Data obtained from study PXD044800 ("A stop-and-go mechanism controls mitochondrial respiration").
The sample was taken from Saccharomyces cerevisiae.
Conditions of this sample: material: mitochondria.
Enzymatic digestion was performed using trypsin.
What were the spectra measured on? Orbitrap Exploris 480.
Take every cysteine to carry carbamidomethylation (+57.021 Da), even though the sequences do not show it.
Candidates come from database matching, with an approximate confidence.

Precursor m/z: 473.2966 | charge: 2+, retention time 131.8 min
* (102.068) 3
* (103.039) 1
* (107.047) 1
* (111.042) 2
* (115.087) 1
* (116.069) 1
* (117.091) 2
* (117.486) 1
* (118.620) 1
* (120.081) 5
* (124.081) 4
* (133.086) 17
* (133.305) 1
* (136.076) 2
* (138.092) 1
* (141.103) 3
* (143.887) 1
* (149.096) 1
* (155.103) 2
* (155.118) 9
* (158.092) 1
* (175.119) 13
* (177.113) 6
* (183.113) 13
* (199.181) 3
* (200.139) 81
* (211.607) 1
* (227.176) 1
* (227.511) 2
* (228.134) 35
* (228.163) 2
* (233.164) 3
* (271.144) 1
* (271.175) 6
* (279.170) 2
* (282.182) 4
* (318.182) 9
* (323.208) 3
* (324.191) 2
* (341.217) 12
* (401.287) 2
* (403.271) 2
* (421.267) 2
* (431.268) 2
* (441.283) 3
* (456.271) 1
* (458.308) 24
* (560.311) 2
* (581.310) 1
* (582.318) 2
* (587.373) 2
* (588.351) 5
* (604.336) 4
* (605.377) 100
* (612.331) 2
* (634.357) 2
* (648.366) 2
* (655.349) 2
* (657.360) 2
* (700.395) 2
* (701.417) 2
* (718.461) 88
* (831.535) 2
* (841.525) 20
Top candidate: NLIFGLLR
ID confidence: near certain, 99%
Alternative assignments: none
Modified residues: none
Elemental formula: C45H76N12O10
Error: -2.2 ppm
Explained intensity: 74%
Cleavages seen: 5 of 7
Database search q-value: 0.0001
Source protein: Aspartate--tRNA ligase, mitochondrial (MSD1, P15179)
Stretches of unproven order: N1-L2
Identified fragments:
175.119	y1 +R
401.287	y3 +LL
458.308	y4 +G
605.377	y5 +F
718.461	y6 +I
228.134	b2 +NL
341.217	b3 +I
158.092	y1-NH3
271.175	y2-NH3
441.283	y4-NH3
588.351	y5-NH3
323.208	b3-H2O
324.191	b3-NH3
200.139	a2
199.181	int(LI-CO)
227.176	int(LI)
318.182	int(IFG)
431.268	int(LIFG)
120.081	imm F